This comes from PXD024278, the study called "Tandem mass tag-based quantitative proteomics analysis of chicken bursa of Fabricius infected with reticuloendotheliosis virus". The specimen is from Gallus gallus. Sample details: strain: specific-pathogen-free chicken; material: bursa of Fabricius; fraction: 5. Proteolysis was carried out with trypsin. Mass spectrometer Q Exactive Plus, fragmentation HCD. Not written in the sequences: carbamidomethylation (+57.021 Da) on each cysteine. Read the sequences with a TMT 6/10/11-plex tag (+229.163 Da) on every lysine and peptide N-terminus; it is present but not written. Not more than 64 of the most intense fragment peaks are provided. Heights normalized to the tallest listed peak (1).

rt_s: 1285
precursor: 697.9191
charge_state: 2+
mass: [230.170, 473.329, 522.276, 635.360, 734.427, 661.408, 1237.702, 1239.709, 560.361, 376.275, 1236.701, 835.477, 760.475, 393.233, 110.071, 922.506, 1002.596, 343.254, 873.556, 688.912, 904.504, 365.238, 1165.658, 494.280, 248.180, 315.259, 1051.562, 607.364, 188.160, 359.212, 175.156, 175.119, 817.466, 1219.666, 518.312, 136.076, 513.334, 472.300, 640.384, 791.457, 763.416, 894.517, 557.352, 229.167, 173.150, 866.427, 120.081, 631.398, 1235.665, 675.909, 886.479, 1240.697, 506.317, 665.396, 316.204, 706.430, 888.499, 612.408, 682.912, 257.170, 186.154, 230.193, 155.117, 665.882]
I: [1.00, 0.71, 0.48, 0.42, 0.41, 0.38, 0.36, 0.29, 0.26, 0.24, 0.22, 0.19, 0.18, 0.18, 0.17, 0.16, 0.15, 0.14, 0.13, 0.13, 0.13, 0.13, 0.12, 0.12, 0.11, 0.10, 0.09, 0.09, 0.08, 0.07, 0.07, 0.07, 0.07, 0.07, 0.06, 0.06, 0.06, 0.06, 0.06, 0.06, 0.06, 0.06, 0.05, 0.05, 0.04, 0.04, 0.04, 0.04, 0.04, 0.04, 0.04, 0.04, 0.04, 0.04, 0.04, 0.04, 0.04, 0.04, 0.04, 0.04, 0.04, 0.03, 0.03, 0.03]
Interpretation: YELVTSPK
Confidence: 99%
Modified residues: only the fixed ones | Elemental formula: C59[13C]8H109N11[15N]2O18 | Monoisotopic mass: 1393.8223 Da | Precursor mass error: +1.0 ppm | Share of listed intensity explained: 65% | Bonds covered: 7 of 7 | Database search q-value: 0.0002 | From protein: Cytochrome P450 family 20 subfamily A member 1 (CYP20A1, A0A8V0ZNJ0) | Residues: 517-524 | Observed mass: 1393.824 Da | Residues the ladder does not order: none
Peak annotations: 376.28 y1, 473.33 y2, 560.36 y3, 661.41 y4, 760.48 y5, 873.56 y6, 1002.60 y7, 393.23 b1, 522.28 b2, 635.36 b3, 734.43 b4, 835.48 b5, 922.51 b6, 817.47 b5-H2O, 904.50 b6-H2O, 365.24 a1, 494.28 a2, 607.36 a3, 706.43 a4, 894.52 a6, 688.91 p-H2O++, 136.08 Imm-Y, 230.17 whole tag